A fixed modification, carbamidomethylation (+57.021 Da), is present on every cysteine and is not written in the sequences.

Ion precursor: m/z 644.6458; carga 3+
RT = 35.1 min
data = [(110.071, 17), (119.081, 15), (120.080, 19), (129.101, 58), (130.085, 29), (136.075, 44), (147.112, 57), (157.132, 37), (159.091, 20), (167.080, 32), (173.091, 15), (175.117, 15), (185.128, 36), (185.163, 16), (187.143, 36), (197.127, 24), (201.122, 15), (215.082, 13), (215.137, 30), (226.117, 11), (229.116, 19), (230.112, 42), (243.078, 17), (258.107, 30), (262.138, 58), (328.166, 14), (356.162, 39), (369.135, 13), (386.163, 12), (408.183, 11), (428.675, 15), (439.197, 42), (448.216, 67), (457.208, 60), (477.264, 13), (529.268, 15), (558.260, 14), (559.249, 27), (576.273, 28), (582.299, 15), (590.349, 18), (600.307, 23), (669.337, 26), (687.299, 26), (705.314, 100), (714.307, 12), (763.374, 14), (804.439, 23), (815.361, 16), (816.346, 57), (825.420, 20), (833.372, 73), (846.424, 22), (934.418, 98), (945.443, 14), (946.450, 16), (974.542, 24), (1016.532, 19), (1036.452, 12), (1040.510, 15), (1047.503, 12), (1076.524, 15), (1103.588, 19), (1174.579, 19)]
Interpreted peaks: {"y1": 175.117, "y4": 582.299, "y5": 669.337, "y7": 825.420, "b5": 529.268, "b6": 600.307, "b7": 763.374, "b10": 1036.452, "y11-H2O²⁺": 576.273, "b8-NH3": 833.372, "imm. F": 120.080, "imm. Y": 136.075}
Match: RSGLDAYSADAGVSPYFR (90%)
Monoisotopic mass: 1930.9173 Da; Precursor error: -0.9 ppm; Intensity explained: 17%

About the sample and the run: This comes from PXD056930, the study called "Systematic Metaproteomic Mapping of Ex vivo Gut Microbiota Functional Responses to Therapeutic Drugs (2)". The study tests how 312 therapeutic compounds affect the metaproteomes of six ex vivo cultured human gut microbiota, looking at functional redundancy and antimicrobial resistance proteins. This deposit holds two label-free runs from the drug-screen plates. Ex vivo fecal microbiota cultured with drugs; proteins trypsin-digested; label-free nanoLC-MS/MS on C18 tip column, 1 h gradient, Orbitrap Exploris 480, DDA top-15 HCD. Conditions of this sample: organism: human gut metagenome; material: feces (ex vivo cultured gut microbiota). Enzyme: trypsin. How were the spectra acquired? On Orbitrap Exploris 480, using HCD.